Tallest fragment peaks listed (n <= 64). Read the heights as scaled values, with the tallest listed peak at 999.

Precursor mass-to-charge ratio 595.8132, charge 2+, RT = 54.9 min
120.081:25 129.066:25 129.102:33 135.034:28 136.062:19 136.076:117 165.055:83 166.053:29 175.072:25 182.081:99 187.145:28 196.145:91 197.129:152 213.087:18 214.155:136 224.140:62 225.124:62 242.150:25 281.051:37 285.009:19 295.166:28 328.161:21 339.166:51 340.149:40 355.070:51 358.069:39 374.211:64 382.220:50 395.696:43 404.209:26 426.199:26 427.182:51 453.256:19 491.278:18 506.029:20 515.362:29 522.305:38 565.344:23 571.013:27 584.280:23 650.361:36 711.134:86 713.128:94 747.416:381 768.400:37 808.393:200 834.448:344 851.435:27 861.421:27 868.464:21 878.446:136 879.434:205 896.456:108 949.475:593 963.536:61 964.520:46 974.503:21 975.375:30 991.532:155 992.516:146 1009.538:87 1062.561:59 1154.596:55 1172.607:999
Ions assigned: y1+ at 182.081, y2+ at 295.166, y4+ at 522.305, y5+ at 650.361, y6+ at 747.416, y6++ at 374.211, y7+ at 834.448, y8+ at 949.475, y9+ at 1062.561, b2+ at 242.150, b8+ at 896.456, b9+ at 1009.538, b2-H2O+ at 224.140, b2-NH3+ at 225.124, b3-H2O+ at 339.166, b3-NH3+ at 340.149, b4-H2O+ at 426.199, b4-NH3+ at 427.182, b7-NH3+ at 808.393, b7-H2O++ at 404.209, b8-H2O+ at 878.446, b8-NH3+ at 879.434, b9-H2O+ at 991.532, b9-NH3+ at 992.516, a2+ at 214.155, a8+ at 868.464, int(PQR) at 382.220, int(PQRA) at 453.256, Imm-Y at 136.076
Candidates, best first:
1. QLDSPQRALY - almost certain, 99%
Modifications: none; Formula: C52H83N15O17; Calculated mass: 1189.6091 Da; Matched intensity: 59%; Backbone bonds with an ion: 8 of 9; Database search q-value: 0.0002; Protein: Zinc finger protein 74 (ZNF74, Q16587); Residues: 59-68; Organism: Homo sapiens; Measured neutral mass: 1189.612 Da; Order taken from the database: R7-A8

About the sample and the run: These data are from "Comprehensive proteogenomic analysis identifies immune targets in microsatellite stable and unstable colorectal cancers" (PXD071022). The origin of the sample is Homo sapiens. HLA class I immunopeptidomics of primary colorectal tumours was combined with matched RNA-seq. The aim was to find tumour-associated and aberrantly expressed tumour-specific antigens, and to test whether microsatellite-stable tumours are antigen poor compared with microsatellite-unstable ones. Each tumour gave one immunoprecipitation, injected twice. Conditions of this sample: material: primary tumor tissue (rectum); clinical group: rectum adenocarcinoma; extract: HLA class I peptides (W6/32 immunoprecipitation). The peptides were not produced by a protease digestion step. The instrument in this experiment was Orbitrap Ascend.